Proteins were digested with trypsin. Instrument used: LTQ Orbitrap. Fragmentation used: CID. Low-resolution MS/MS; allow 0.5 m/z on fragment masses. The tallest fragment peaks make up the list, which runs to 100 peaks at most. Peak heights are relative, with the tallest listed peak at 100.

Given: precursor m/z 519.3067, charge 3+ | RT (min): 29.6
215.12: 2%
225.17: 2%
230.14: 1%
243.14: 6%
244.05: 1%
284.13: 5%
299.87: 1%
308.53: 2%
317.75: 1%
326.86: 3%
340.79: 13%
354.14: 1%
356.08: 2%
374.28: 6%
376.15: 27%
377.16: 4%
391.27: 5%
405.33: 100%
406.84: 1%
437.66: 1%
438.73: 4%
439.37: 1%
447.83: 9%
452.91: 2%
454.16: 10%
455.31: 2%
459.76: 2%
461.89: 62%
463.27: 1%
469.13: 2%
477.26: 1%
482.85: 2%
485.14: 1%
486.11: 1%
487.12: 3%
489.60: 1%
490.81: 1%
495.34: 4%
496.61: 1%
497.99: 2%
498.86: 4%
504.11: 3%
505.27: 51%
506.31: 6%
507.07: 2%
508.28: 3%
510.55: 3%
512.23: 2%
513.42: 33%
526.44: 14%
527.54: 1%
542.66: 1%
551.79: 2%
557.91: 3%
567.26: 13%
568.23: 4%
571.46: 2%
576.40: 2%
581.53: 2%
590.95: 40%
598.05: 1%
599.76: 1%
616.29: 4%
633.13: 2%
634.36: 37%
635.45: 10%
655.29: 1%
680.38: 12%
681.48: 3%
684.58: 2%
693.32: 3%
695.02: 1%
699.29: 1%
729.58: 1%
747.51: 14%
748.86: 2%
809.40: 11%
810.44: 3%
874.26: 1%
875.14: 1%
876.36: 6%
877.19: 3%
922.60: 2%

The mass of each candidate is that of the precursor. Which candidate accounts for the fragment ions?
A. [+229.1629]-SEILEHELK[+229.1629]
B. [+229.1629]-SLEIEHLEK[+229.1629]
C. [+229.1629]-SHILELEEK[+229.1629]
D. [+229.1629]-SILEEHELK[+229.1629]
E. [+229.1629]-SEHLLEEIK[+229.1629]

Selected: C, [+229.1629]-SHILELEEK[+229.1629].

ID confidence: very high
Ions assigned: 376.15 -> y1 | 505.27 -> y2 | 634.36 -> y3 | 747.51 -> y4 | 374.28 -> y4++ | 876.36 -> y5 | 438.73 -> y5++ | 495.34 -> y6++ | 454.16 -> b2 | 567.26 -> b3 | 284.13 -> b3++ | 680.38 -> b4 | 340.79 -> b4++ | 809.40 -> b5 | 405.33 -> b5++ | 461.89 -> b6++ | 526.44 -> b7++ | 590.95 -> b8++ | 616.29 -> y3-H2O | 513.42 -> prec-H2O+++ | 377.16 -> y1 M+1 | 455.31 -> b2 M+1 | 506.31 -> y2 M+1 | 568.23 -> b3 M+1 | 635.45 -> y3 M+1 | 681.48 -> b4 M+1 | 810.44 -> b5 M+1 | 877.19 -> y5 M+1